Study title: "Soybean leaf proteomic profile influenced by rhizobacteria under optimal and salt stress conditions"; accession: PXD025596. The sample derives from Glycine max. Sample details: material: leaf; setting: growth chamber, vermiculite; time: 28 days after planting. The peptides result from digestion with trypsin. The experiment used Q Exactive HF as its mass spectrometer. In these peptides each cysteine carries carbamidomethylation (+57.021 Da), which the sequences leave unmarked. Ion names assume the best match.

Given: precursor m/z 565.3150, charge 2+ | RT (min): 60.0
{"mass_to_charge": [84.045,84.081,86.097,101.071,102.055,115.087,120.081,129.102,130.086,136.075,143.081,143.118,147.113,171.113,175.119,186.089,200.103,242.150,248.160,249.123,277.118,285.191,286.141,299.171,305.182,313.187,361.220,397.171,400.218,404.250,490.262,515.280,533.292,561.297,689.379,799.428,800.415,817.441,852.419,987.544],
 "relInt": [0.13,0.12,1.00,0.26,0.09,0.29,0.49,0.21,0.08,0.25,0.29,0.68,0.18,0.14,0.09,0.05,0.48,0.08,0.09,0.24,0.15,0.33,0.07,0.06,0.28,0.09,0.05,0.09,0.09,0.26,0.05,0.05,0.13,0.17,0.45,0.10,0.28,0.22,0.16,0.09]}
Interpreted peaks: 147.113 y1 +K, 248.160 y2 +T, 305.182 y3 +G, 404.250 y4 +V, 533.292 y5 +E, 689.379 y7 +GV, 817.441 y8 +Q, 987.544 y10 +GI, 143.081 b2 +AA, 200.103 b3 +G, 313.187 b4 +I, 129.102 y1-H2O, 130.086 y1-NH3, 515.280 y5-H2O, 799.428 y8-H2O, 800.415 y8-NH3, 400.218 y8-H2O 2+, 115.087 a2, 285.191 a4, 143.118 GI-CO internal, 171.113 GI internal, 186.089 QG internal, 242.150 IQ internal, 286.141 GVE internal, 299.171 GIQ internal, 84.045 E-H2O immonium, 84.081 K-NH3 immonium, 86.097 L/I immonium, 101.071 Q immonium, 102.055 E immonium
Best hit: AAGIQGVEVGTK - secure, 99%
Modified residues: none
Formula: C48H84N14O17
Theoretical neutral mass: 1128.6139 Da
Mass error: +1.4 ppm
Intensity explained: 79%
Bonds covered: 9 of 11
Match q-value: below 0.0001
Observed mass: 1128.615 Da
Order not fixed by the main ion series: G6-V7
Probably mixed in: FEYQAEVSR, charge 2, m/z 564.77; its peaks: 175.119 y1, 277.118 b2, 361.220 y3, 490.262 y4, 561.297 y5, 852.419 y7